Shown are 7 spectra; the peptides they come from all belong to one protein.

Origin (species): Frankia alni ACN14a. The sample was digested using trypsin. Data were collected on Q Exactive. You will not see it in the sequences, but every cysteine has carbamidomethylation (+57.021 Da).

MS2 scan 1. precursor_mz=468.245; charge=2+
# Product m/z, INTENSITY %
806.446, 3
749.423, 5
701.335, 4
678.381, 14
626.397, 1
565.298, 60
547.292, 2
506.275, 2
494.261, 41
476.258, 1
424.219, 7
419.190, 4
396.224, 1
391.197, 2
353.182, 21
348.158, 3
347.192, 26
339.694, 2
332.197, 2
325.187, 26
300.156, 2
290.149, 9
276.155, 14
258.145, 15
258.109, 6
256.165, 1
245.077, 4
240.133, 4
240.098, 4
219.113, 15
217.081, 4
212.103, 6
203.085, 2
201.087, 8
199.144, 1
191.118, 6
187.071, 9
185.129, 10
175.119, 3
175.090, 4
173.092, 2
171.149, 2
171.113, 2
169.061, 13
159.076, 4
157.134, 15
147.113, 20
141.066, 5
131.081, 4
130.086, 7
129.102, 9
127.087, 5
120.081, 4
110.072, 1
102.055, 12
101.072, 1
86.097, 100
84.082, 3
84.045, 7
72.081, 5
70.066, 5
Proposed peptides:
* EGALAFAEK - 0.99
Peak assignments: 84.045: immonium E-H2O; 84.082: immonium K-NH3; 86.097: immonium L/I; 102.055: a1; 120.081: immonium F; 129.102: y1-H2O; 130.086: y1-NH3; 147.113: y1; 157.134: internal AL-CO; 159.076: a2; 169.061: b2-H2O; 173.092: internal AE-CO; 185.129: internal AL; 187.071: b2; 191.118: internal AF-CO; 201.087: internal AE; 219.113: internal AF; 240.098: b3-H2O; 256.165: internal ALA; 258.109: b3; 258.145: y2-H2O; 276.155: y2; 290.149: internal AFA; 332.197: internal LAF; 339.694: y6^2; 347.192: y3; 348.158: internal FAE; 353.182: b4-H2O; 419.190: internal AFAE; 424.219: b5-H2O; 494.261: y4; 547.292: y5-H2O; 565.298: y5; 678.381: y6; 749.423: y7; 806.446: y8

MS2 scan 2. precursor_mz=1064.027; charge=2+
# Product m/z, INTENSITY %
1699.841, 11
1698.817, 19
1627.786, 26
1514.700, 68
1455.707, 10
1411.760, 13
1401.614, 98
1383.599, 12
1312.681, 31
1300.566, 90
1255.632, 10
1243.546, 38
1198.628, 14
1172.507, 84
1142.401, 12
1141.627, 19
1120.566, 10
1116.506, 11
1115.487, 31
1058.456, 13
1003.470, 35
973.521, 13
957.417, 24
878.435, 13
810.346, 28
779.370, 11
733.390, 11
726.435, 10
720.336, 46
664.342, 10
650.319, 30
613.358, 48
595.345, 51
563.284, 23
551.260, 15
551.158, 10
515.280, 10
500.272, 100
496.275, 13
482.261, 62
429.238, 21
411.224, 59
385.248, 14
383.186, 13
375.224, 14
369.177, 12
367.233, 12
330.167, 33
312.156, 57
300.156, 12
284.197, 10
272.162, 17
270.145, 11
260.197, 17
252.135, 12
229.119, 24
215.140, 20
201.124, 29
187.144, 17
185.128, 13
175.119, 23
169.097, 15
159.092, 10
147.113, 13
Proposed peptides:
* DLTVAIITGAGGTFCSGMDLK - 0.99
Peak assignments: 147.113: y1; 185.128: internal AI; 187.144: internal LT-CO; 201.124: a2; 215.140: internal LT; 229.119: b2; 260.197: y2; 272.162: internal TVA; 284.197: internal VAI; 312.156: b3-H2O; 330.167: b3; 375.224: y3; 385.248: internal LTVA; 411.224: b4-H2O; 429.238: b4; 482.261: b5-H2O; 500.272: b5; 563.284: y5; 595.345: b6-H2O; 613.358: b6; 650.319: y6; 726.435: b7; 810.346: y7; 957.417: y8; 1058.456: y9; 1115.487: y10; 1172.507: y11; 1243.546: y12; 1300.566: y13; 1383.599: y14-H2O; 1401.614: y14; 1514.700: y15; 1627.786: y16; 1698.817: y17

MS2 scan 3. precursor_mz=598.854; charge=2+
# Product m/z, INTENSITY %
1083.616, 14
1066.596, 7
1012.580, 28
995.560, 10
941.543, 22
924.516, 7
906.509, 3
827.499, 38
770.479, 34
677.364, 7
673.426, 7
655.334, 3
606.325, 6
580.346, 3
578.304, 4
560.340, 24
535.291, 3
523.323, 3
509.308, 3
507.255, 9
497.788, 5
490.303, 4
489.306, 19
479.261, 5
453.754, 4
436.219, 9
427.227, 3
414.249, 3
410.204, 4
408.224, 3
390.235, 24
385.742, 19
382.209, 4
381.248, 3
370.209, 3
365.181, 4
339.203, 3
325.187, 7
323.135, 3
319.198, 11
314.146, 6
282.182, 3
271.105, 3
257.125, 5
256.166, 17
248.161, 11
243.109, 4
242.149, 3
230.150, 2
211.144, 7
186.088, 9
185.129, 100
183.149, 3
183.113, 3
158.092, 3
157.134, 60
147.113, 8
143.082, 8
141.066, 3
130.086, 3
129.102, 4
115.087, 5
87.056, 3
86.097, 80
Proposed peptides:
* IAANGPLAVAATK - 0.99
Peak assignments: 86.097: immonium L/I; 87.056: immonium N; 115.087: internal AA-CO; 129.102: y1-H2O; 130.086: y1-NH3; 143.082: internal AA; 147.113: y1; 157.134: a2; 158.092: internal AN-CO; 183.149: internal PL-CO; 185.129: b2; 186.088: internal AN; 211.144: internal PL; 230.150: y2-H2O; 242.149: internal AVA; 243.109: internal ANG; 248.161: y2; 256.166: b3; 257.125: internal AAN; 282.182: internal PLA; 314.146: internal AANG; 319.198: y3; 339.203: internal GPLA; 370.209: b4; 381.248: internal PLAV; 382.209: internal NGPL; 385.742: y8^2; 390.235: y4; 410.204: b5-NH3; 414.249: y9^2; 427.227: b5; 489.306: y5; 497.788: y11-H2O^2; 507.255: b6-NH3; 523.323: internal PLAVAA; 560.340: y6; 673.426: y7; 770.479: y8; 827.499: y9; 924.516: y10-NH3; 941.543: y10; 995.560: y11-NH3; 1012.580: y11; 1066.596: y12-NH3; 1083.616: y12

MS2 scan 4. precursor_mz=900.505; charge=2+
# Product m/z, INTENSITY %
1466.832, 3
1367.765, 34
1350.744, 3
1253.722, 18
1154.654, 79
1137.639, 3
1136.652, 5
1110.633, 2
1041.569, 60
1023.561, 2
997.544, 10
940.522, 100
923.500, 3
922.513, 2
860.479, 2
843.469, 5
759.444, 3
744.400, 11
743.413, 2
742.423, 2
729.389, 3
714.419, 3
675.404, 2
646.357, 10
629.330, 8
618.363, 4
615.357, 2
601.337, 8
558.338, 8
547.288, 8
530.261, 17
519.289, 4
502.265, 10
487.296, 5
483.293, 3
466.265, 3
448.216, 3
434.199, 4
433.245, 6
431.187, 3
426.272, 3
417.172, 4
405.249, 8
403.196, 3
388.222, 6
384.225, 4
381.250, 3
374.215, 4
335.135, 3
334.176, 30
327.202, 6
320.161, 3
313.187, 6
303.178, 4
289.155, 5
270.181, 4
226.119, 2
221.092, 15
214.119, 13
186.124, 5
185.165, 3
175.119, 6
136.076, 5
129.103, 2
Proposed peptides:
* YGLVNVLTPVGEALAGAR - 0.99
Peak assignments: 136.076: immonium Y; 175.119: y1; 186.124: internal VN-CO; 214.119: internal VN; 221.092: b2; 270.181: internal GLV; 303.178: y3; 313.187: internal VNV; 327.202: internal LVN; 334.176: b3; 374.215: y4; 384.225: internal GLVN; 405.249: a4; 426.272: internal LVNV; 433.245: b4; 487.296: y5; 530.261: b5-NH3; 547.288: b5; 558.338: y6; 618.363: y13-H2O^2; 629.330: b6-NH3; 646.357: b6; 744.400: y8; 759.444: b7; 843.469: y9; 922.513: y10-H2O; 923.500: y10-NH3; 940.522: y10; 1023.561: y11-H2O; 1041.569: y11; 1136.652: y12-H2O; 1154.654: y12; 1253.722: y13; 1350.744: y14-NH3; 1367.765: y14; 1466.832: y15

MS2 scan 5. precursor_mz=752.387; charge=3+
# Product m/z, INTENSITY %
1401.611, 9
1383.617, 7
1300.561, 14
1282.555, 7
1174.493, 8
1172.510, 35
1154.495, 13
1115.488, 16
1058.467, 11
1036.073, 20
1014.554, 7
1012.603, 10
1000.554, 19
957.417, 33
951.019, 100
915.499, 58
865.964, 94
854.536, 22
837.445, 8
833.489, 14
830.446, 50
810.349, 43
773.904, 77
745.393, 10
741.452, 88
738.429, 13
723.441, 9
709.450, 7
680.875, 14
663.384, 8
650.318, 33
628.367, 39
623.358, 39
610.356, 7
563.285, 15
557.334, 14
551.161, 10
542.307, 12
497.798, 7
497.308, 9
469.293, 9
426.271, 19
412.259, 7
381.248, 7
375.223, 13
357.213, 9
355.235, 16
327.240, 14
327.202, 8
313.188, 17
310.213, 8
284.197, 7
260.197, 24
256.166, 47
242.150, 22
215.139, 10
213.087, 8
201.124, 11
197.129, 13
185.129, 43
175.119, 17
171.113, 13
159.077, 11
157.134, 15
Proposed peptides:
* KDLTVAIITGAGGTFCSGMDLK - 0.99
Peak assignments: 260.197: y2; 284.197: internal VAI; 357.213: b3; 375.223: y3; 469.293: b9-H2O^2; 497.798: b10-H2O^2; 557.334: b5; 563.285: y5; 610.356: b6-H2O; 628.367: b6; 650.318: y6; 723.441: b7-H2O; 741.452: b7; 810.349: y7; 854.536: b8; 957.417: y8; 1012.603: b10; 1058.467: y9; 1115.488: y10; 1154.495: y11-H2O; 1172.510: y11; 1282.555: y13-H2O; 1300.561: y13; 1383.617: y14-H2O; 1401.611: y14

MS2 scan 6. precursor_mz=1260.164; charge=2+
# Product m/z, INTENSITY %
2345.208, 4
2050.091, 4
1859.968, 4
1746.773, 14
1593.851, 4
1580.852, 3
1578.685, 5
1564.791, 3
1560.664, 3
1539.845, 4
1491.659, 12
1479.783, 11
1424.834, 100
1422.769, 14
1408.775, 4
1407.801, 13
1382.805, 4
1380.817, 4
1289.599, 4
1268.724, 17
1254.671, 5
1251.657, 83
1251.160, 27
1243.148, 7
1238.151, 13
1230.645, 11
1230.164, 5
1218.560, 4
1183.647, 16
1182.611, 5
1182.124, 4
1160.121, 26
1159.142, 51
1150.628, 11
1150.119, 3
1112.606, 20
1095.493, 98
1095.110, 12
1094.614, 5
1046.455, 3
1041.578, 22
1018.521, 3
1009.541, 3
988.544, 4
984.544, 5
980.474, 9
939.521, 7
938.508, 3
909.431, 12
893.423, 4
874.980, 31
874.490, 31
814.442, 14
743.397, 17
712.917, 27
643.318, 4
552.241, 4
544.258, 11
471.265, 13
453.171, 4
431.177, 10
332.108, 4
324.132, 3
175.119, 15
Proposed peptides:
* SDEVLVEHADGVTVITINRPQAR - 0.99
Peak assignments: 175.119: y1; 324.132: internal HAD; 332.108: b3; 431.177: b4; 453.171: internal EHAD; 471.265: y4; 544.258: b5; 643.318: b6; 712.917: y13^2; 874.490: y16^2; 909.431: b8; 938.508: y8-NH3; 980.474: b9; 988.544: y18^2; 1094.614: y20^2; 1095.110: y20^2 M+1; 1095.493: b10; 1150.119: y21-H2O^2; 1150.628: y21-NH3^2; 1159.142: y21^2; 1251.160: p-H2O^2; 1251.657: p-NH3^2; 1268.724: y11; 1407.801: y13-NH3; 1424.834: y13; 1539.845: y14; 1564.791: b15; 1593.851: y15-NH3; 1859.968: y17-NH3; 2345.208: b22

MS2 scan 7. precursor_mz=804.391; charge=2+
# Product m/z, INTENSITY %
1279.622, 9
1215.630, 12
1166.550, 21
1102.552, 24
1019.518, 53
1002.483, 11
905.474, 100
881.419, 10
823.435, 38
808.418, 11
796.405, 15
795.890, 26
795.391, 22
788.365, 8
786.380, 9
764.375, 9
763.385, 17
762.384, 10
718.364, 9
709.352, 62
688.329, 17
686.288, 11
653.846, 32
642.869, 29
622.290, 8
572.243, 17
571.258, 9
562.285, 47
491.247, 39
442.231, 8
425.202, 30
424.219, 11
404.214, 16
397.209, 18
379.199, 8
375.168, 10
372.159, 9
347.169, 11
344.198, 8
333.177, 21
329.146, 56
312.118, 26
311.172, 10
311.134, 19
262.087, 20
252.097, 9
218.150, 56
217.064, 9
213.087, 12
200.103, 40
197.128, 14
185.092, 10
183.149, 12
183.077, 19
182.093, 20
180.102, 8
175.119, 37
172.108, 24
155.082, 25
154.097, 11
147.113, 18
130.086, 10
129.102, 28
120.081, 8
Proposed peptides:
* QAEIM(+15.99)NPVFASADAK - 0.99
Peak assignments: 120.081: immonium F; 129.102: y1-H2O; 130.086: y1-NH3; 147.113: y1; 172.108: a2; 182.093: b2-H2O; 183.077: b2-NH3; 197.128: internal PV; 200.103: b2; 218.150: y2; 262.087: internal M(+15.99)N; 311.134: b3-H2O; 311.172: internal NPV; 312.118: b3-NH3; 329.146: b3; 333.177: y3; 344.198: internal PVF; 375.168: internal IM(+15.99)N; 404.214: y4; 424.219: b4-H2O; 425.202: b4-NH3; 442.231: b4; 491.247: y5; 562.285: y6; 571.258: b5-H2O; 572.243: b5-NH3; 686.288: b6-NH3; 709.352: y7; 795.391: p-H2O^2; 795.890: p-H2O^2 M+1; 808.418: y8; 881.419: b8-H2O; 905.474: y9; 1002.483: y10-NH3; 1019.518: y10; 1102.552: y11-CH4SO; 1166.550: y11; 1215.630: y12-CH4SO

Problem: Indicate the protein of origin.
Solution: Enoyl-CoA hydratase (FRAAL3799, Q0RJ70).

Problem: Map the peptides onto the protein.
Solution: SDEVLVEHADGVTVITINRPQAR (2-24), KDLTVAIITGAGGTFCSGMDLK (46-67), DLTVAIITGAGGTFCSGMDLK (47-67), YGLVNVLTPVGEALAGAR (170-187), IAANGPLAVAATK (193-205), QAEIMNPVFASADAK (223-237), EGALAFAEK (238-246).

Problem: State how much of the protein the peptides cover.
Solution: The sequence coverage is 100 of 254 residues, equal to 39%.